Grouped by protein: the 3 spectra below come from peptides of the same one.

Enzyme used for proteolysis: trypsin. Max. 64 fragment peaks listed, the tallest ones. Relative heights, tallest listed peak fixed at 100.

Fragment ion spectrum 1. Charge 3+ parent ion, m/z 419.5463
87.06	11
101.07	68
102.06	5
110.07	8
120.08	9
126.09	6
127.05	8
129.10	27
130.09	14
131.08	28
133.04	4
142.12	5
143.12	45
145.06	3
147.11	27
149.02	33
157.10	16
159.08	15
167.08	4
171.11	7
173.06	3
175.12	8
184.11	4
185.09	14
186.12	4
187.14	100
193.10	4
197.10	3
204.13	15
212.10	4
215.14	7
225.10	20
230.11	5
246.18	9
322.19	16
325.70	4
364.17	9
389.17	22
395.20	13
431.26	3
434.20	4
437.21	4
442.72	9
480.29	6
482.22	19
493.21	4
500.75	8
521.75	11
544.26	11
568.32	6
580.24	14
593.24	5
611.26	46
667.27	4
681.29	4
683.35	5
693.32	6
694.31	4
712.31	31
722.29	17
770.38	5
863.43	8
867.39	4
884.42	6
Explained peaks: 147.11: y(1)+ +K | 204.13: y(2)+ +G | 431.26: y(4)+ +NI | 568.32: y(5)+ +H | 683.35: y(6)+ +D | 770.38: y(7)+ +S | 884.42: y(8)+ +N | 442.72: y(8)++ | 521.75: y(10)++ +SA | 215.14: b(2)+ +TI | 129.10: y(1)-H2O+ | 130.09: y(1)-NH3+ | 186.12: y(2)-H2O+ | 867.39: y(8)-NH3+ | 434.20: y(8)-NH3++ | 187.14: a(2)+ | 87.06: imm N | 110.07: imm H
Match: TISANSDHNIGK 99%

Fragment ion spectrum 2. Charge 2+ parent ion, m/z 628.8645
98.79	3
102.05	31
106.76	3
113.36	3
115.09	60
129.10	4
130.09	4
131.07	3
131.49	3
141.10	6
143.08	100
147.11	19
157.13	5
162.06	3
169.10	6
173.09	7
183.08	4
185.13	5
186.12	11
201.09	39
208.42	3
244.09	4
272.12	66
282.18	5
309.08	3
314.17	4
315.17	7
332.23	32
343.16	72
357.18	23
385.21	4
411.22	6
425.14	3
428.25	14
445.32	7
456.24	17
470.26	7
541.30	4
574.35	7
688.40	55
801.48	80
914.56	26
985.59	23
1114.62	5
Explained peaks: 147.11: y(1)+ +K | 332.23: y(2)+ +K[Carbamidomethyl] | 445.32: y(3)+ +L | 574.35: y(4)+ +E | 688.40: y(5)+ +N | 801.48: y(6)+ +I | 914.56: y(7)+ +I | 985.59: y(8)+ +A | 143.08: b(2)+ +AA | 272.12: b(3)+ +E | 343.16: b(4)+ +A | 456.24: b(5)+ +I | 129.10: y(1)-H2O+ | 130.09: y(1)-NH3+ | 115.09: a(2)+ | 315.17: a(4)+ | 428.25: a(5)+ | 157.13: internal-AI-CO | 173.09: internal-AE-CO | 183.08: internal-AE-H2O | 185.13: internal-AI | 201.09: internal-AE | 244.09: internal-NE | 357.18: internal-INE | 385.21: internal-AEAI | 470.26: internal-IINE | 102.05: imm E
Match: AAEAIINELK[Carbamidomethyl]K 90%

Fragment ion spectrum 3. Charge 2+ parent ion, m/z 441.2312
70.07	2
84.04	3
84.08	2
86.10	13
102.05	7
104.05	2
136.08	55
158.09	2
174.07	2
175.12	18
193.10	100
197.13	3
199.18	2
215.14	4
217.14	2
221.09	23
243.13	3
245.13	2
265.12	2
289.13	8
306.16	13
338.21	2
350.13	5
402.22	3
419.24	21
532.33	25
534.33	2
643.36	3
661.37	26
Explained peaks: 175.12: y(1)+ +R | 306.16: y(2)+ +M | 419.24: y(3)+ +I | 532.33: y(4)+ +I | 661.37: y(5)+ +E | 221.09: b(2)+ +GY | 350.13: b(3)+ +E | 158.09: y(1)-NH3+ | 289.13: y(2)-NH3+ | 402.22: y(3)-NH3+ | 643.36: y(5)-H2O+ | 193.10: a(2)+ | 215.14: internal-EI-CO | 217.14: internal-IM-CO | 243.13: internal-EI | 245.13: internal-IM | 84.04: imm E-H2O | 86.10: imm L/I | 102.05: imm E | 104.05: imm M | 136.08: imm Y
Match: GYEIIMR 99%

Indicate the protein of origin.
Chaperonin GroEL (groEL, P42383, Helicobacter pylori).

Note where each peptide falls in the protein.
AAEAIINELKK (122-132), TISANSDHNIGK (148-159), GYEIIMR (436-442).

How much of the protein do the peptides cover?
That is 30 of 546 residues, so 5%.